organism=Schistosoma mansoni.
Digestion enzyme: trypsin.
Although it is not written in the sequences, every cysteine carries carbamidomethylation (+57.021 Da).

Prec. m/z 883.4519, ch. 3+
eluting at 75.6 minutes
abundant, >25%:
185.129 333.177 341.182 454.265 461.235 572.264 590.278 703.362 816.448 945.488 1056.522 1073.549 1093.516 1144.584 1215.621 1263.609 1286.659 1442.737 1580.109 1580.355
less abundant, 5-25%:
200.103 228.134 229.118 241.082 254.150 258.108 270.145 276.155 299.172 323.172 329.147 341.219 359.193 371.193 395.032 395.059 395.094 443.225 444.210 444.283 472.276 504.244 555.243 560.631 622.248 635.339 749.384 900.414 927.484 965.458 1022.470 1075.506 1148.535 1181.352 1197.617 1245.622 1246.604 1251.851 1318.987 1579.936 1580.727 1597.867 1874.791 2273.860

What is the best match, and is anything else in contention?
ALSSIYNSEQIGVAAAQELIEQGEK (confidence 99%)

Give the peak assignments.
276.16	y2
333.18	y3
461.24	y4
590.28	y5
703.36	y6
816.45	y7
945.49	y8
1073.55	y9
1144.58	y10
1215.62	y11
1286.66	y12
1442.74	y14
185.13	b2
359.19	b4
472.28	b5
635.34	b6
749.38	b7
965.46	b9
1093.52	b10
443.23	y4-H2O
444.21	y4-NH3
572.26	y5-H2O
927.48	y8-H2O
1056.52	y9-NH3
1197.62	y11-H2O
254.15	b3-H2O
341.18	b4-H2O
454.27	b5-H2O
1075.51	b10-H2O
1245.62	b12-H2O
1246.60	b12-NH3
444.28	a5
200.10	int AQ
228.13	int GVA
258.11	int EQ
299.17	int QIG
329.15	int AQE
341.22	int IGVA
371.19	int EQI

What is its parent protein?
Synaptosomal associated protein, putative (A0A3Q0KF46), residues 56 to 80 (other genes whose proteins hold it: 1).

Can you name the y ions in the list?
y2, y3, y4, y5, y6, y7, y8, y9, y10, y11, y12 and y14.

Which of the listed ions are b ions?
b2, b4, b5, b6, b7, b9 and b10.

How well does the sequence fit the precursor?
Calculated m/z 883.4520 implies an error of -0.1 ppm.